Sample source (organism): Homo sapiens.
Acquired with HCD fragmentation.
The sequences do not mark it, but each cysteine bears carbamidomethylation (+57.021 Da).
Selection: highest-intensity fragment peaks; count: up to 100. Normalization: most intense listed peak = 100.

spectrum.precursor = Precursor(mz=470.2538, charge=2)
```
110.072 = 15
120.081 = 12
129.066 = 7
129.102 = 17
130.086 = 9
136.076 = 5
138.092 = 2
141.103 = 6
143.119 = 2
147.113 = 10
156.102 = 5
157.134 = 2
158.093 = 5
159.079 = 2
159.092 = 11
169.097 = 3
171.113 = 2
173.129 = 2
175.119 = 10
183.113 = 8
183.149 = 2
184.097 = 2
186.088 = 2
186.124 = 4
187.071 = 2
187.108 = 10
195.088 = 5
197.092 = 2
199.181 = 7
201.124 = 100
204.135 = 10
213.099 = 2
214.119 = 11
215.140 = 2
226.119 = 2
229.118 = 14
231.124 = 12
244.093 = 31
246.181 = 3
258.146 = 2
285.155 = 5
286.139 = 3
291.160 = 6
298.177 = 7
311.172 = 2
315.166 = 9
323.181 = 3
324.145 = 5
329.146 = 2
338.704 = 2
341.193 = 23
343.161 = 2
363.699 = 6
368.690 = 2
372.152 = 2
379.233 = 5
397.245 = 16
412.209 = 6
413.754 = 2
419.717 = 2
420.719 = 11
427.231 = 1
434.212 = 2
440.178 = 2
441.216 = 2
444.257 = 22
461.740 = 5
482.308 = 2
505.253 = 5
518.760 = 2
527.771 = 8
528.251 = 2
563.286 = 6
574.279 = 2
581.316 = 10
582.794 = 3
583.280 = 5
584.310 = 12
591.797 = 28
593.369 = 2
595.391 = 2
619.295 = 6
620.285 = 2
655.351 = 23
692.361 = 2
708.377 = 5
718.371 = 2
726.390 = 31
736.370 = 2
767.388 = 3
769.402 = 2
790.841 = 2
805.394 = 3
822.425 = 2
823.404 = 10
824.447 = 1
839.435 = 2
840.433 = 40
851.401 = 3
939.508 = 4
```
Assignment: VNAADKHGK [0.99]
Elemental formula: C39H66N14O13; Precursor mass error: -0.4 ppm; Explained intensity: 38%; Protein: Ankyrin repeat and SOCS box protein 6 (ASB6, Q9NWX5); Species: Homo sapiens; Precursor neutral mass: 938.493 Da
Peak identities:
ion	m/z
imm(H)	110.072
y1-H2O	129.102
y1-NH3	130.086
y1	147.113
a2	186.124
y2-NH3	187.108
b2-NH3	197.092
y2	204.135
b2	214.119
b3	285.155
internal ADK	315.166
y3-H2O	323.181
y3	341.193
y7++	363.699
b7++	368.690
internal NAAD	372.152
y8-NH3++	412.209
y8++	420.719
parent-NH3++	461.740
y5	584.310
y6	655.351
y7-H2O	708.377
y7	726.390
b7	736.370
y8-H2O	822.425
y8-NH3	823.404
y8	840.433